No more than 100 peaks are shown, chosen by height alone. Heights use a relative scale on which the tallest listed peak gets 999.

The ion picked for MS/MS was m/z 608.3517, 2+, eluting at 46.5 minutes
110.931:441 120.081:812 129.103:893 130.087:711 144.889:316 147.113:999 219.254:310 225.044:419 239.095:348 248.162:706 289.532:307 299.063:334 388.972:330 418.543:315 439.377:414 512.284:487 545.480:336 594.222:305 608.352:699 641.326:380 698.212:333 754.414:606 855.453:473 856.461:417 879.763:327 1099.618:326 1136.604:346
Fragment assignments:
147.113,y1
248.162,y2
512.284,b4
641.326,b5
754.414,b6
855.453,b7
129.103,y1-H2O
130.087,y1-NH3
608.352,precursor 2+
856.461,b7 M+1
Interpretation: [Formyl]-RVLDELTLTK
Certainty: 80%
Runners-up: another sequence or form, probability 20%

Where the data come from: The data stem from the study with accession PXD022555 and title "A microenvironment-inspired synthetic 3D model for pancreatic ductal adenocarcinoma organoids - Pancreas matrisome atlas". Sample origin: Mus musculus. Atlas of the normal mouse pancreas matrisome, built to inform a synthetic 3D matrix for pancreatic ductal adenocarcinoma organoids. Extracellular matrix proteins from normal pancreata of 10 C57BL/6 mice were profiled by label-free LC-MS/MS. Recorded for this sample: strain: C57BL/6; material: pancreas; health: normal; extract: extracellular matrix proteins. The proteins had been digested by trypsin. The mass spectrometer was Q Exactive HF-X.